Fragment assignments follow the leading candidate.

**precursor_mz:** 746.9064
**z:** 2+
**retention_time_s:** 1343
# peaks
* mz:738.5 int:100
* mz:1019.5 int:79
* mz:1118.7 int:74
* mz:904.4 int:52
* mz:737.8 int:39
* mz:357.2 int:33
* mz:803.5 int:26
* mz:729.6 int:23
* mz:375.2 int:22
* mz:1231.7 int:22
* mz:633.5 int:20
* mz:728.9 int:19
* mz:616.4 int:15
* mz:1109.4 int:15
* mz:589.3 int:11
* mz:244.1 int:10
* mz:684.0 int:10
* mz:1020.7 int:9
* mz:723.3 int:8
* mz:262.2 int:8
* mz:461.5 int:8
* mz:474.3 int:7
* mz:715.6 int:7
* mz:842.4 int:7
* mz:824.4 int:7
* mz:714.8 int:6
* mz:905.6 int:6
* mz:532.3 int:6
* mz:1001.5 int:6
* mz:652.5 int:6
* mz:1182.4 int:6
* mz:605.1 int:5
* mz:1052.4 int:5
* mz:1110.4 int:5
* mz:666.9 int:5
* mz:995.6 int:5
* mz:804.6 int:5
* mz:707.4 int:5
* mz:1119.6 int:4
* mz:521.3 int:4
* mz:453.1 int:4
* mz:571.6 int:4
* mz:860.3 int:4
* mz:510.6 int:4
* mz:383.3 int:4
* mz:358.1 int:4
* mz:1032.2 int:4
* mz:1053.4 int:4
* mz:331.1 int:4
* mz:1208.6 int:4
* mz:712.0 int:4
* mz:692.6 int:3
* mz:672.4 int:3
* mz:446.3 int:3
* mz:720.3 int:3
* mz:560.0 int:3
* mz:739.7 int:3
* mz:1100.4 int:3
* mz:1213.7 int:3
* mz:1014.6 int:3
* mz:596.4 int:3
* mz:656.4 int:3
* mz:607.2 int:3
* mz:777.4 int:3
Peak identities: 461.5 is y4 | 532.3 is y5 +A | 633.5 is y6 +T | 803.5 is y8 +GI | 904.4 is y9 +T | 1019.5 is y10 +D | 1118.7 is y11 +V | 560.0 is y11^2 | 1231.7 is y12 +I | 666.9 is y13^2 +T | 262.2 is b2 +C[Carbamidomethyl]T | 375.2 is b3 +I | 474.3 is b4 +V | 589.3 is b5 +D | 860.3 is b8 +TGI | 1001.5 is y10-H2O | 1213.7 is y12-H2O | 244.1 is b2-H2O | 357.2 is b3-H2O | 672.4 is b6-H2O | 842.4 is b8-H2O | 1014.6 is b10-H2O | 446.3 is a4 | 616.4 is y6-NH3 or y12^2 | 737.8 is prec-H2O^2 | 358.1 is b3-H2O isotope | 804.6 is y8 isotope | 905.6 is y9 isotope | 1020.7 is y10 isotope
Top hit: C[Carbamidomethyl]TIVDTGITASVKK (confidence 99%)
Mods: carbamidomethylation on C1 | Formula: C63H113N17O22S | Theoretical neutral mass: 1491.7967 Da | Precursor error: +1.0 ppm | Intensity explained: 62% | Source protein: Copper amine oxidase-like N-terminal domain-containing protein (CLNEO_01590, A0A136WHZ4) | Location: 205-218

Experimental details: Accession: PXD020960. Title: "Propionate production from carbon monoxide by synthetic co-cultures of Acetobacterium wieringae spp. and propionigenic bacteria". The study covers Acetobacterium wieringae and Anaerotignum neopropionicum DSM 3847. Sample details: strain: Acetobacterium wieringae strain JM + Anaerotignum neopropionicum DSM 3847; material: cell pellet; treatment: carbon monoxide with 20 mM acetate; medium: basal medium with 1 mM formate, 0.1 g/L yeast extract, 20 mM acetate, CO/N2/CO2 (50:30:20) headspace; time: day 15; extract: SDS lysate, in-gel trypsin digest; fraction: gel slice 1. The proteins underwent trypsin digestion. The peptide ions were fragmented by CID; the mass spectrometer was LTQ Orbitrap. Fragment masses are of low resolution, good to about 0.5 m/z.